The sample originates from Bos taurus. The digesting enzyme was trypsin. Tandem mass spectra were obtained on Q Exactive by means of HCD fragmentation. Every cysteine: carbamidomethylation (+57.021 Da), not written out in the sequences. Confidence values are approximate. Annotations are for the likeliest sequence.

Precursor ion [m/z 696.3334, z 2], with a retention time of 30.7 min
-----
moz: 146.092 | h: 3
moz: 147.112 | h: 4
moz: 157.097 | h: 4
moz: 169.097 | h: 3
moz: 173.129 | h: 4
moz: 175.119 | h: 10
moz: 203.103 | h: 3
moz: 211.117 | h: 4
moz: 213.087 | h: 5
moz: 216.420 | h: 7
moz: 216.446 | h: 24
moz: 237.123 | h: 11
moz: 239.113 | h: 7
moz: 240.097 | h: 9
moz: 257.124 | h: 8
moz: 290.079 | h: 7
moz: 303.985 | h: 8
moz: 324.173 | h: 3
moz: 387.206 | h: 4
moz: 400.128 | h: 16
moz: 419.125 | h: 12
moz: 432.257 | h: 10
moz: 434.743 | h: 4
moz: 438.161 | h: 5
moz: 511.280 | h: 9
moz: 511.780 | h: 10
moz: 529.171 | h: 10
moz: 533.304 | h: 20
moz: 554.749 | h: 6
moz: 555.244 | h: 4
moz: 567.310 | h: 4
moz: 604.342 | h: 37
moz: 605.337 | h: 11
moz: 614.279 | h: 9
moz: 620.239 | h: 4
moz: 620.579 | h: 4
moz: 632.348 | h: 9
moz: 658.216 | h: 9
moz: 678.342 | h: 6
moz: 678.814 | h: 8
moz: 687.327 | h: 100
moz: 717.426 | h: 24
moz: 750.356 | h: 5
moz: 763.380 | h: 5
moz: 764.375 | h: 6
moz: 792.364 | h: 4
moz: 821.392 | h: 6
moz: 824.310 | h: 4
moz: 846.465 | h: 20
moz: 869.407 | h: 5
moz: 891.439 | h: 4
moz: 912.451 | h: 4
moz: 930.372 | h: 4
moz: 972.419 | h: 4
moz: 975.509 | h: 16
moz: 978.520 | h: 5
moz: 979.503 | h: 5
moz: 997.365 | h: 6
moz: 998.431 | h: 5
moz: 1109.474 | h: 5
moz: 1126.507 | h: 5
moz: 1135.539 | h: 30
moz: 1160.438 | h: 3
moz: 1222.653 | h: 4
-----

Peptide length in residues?
The peptide has 12 residues.

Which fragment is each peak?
{"y(1) +R": 175.119, "y(4) +GTV": 432.257, "y(5) +T": 533.304, "y(6) +A": 604.342, "y(7) +L": 717.426, "y(8) +E": 846.465, "y(9) +E": 975.509, "y(10) +C": 1135.539, "b(2) +QQ": 257.124, "b(2)-H2O": 239.113, "b(2)-NH3": 240.097, "b(3)-NH3": 400.128, "b(4)-NH3": 529.171, "b(5)-NH3": 658.216, "prec-H2O++": 687.327, "internal CE": 290.079, "internal CEE": 419.125}

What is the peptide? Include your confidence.
QQCEELATGTVR
Conf.: almost certain
Next best: n/a

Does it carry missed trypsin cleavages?
Count: 0.

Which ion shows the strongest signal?
Ion prec-H2O++ is the peak at m/z 687.327: the whole peptide after loss of water.

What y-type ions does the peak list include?
y1, y4, y5, y6, y7, y8, y9 and y10.